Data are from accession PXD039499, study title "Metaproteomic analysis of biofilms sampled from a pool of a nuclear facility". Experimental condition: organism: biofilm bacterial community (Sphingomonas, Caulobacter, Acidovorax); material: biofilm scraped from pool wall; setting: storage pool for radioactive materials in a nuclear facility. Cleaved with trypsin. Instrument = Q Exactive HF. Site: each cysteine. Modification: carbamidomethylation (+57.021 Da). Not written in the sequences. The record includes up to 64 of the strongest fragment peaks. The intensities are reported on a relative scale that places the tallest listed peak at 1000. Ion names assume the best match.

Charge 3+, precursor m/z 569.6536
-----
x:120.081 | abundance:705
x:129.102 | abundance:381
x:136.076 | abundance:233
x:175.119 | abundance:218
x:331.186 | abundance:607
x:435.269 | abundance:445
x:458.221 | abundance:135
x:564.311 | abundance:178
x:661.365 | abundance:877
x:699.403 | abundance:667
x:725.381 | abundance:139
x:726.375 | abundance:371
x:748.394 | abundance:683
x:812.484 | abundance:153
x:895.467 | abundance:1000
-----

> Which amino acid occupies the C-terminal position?
Arginine (R)

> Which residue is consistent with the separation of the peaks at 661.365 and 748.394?
A difference of 87.029 is observed; it matches serine (S), residue mass 87.032.

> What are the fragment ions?
y1 175.119
y3 435.269
y4 564.311
y5 661.365
y5++ 331.186
y6 748.394
y7 895.467
b6 699.403
b7 812.484
int. TEQV 458.221
F immonium 120.081

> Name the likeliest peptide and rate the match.
LKTEQVIFSPEFLR
Reliability: 0.98
Also possible: n/a

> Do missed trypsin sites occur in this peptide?
Missed sites: 1, after K2.

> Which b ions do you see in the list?
b6 and b7.

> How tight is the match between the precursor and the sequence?
Computed m/z 569.6540, giving -0.8 ppm error.